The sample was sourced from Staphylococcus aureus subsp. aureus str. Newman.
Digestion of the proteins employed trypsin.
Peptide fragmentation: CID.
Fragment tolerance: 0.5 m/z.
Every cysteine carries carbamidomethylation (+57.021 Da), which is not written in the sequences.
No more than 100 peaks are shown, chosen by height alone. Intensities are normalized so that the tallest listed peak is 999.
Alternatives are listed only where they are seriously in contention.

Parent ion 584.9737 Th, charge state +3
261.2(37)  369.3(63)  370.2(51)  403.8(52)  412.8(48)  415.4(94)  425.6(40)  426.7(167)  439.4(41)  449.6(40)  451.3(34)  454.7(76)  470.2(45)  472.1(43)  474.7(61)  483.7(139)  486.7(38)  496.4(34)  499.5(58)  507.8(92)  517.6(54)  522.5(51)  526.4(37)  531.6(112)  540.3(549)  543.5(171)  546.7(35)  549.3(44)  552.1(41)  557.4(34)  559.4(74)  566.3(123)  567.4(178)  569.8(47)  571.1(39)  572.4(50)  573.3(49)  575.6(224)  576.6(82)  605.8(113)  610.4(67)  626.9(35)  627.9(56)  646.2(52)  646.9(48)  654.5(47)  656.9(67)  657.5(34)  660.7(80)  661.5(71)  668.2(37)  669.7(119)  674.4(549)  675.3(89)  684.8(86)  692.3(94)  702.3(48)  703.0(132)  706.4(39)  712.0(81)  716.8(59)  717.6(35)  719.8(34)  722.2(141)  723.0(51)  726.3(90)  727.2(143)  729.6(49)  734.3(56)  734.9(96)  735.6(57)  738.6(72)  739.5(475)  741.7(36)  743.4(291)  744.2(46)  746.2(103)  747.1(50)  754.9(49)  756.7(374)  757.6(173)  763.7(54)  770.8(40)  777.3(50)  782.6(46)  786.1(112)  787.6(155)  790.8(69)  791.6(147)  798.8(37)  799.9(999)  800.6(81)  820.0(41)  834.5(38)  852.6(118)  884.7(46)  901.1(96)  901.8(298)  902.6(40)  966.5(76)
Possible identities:
1. R[+10.0083]EEGQEINLMQFIK[+8.0142] (99%)
Mods: a heavy SILAC label on R1 and a heavy SILAC label on K14 | Share of listed intensity explained: 45% | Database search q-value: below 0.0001 | Protein: FeS assembly ATPase SufC (sufC, A0A0H3K7Q2) | Measured neutral mass: 1751.899 Da | Residues the ladder does not order: R1-Q5
Matched peaks: y3+ = 415.4 | b7++ = 426.7 | b8++ = 483.7 | y8++ = 507.8 | b9-H2O++ = 531.6 | b9++ = 540.3 | y4+ = 543.5 | b10++ = 605.8 | b5+ = 610.4 | y5+ = 674.4 | y5+ iso1 = 675.3 | b6+ = 739.5 | b12++ = 743.4 | y6+ = 787.6 | b13++ = 799.9 | b7+ = 852.6 | y7+ = 901.8 | y7+ iso1 = 902.6 | b8+ = 966.5